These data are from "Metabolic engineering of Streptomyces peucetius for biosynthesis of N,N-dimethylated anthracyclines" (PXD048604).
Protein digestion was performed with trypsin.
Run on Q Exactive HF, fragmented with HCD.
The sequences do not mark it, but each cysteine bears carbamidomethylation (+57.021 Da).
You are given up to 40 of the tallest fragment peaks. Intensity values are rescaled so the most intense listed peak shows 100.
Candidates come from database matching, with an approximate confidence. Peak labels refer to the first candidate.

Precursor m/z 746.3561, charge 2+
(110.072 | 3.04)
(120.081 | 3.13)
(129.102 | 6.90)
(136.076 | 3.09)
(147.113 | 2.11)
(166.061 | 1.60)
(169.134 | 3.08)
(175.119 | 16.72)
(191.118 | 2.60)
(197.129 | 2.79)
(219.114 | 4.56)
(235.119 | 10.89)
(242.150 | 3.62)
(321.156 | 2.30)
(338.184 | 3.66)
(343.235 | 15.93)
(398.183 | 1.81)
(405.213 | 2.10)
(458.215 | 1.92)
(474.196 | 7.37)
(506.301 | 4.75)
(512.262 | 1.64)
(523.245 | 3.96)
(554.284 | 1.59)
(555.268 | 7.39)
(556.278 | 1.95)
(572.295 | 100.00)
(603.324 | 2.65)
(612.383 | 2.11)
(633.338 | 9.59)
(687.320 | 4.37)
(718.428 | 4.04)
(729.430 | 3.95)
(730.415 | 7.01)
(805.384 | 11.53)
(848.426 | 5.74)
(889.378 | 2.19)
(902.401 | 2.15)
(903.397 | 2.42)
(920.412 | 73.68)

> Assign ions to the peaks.
175.119 -> y1 +R; 338.184 -> y2 +Y; 572.295 -> y4 +PH; 687.320 -> y5 +D; 889.378 -> y7 +SD; 523.245 -> y8^2 +R; 219.114 -> b2 +FA; 603.324 -> b5 +IDR; 805.384 -> b7 +SD; 920.412 -> b8 +D; 321.156 -> y2-NH3; 458.215 -> y3-NH3; 554.284 -> y4-H2O; 555.268 -> y4-NH3; 902.401 -> b8-H2O; 191.118 -> a2; 235.119 -> int. PH; 398.183 -> int. PHY; 474.196 -> int. DRSD; 110.072 -> Imm-H; 120.081 -> Imm-F; 136.076 -> Imm-Y; 903.397 -> b8-H2O iso1

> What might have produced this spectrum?
1. FAIDRSDDPHYR [99%]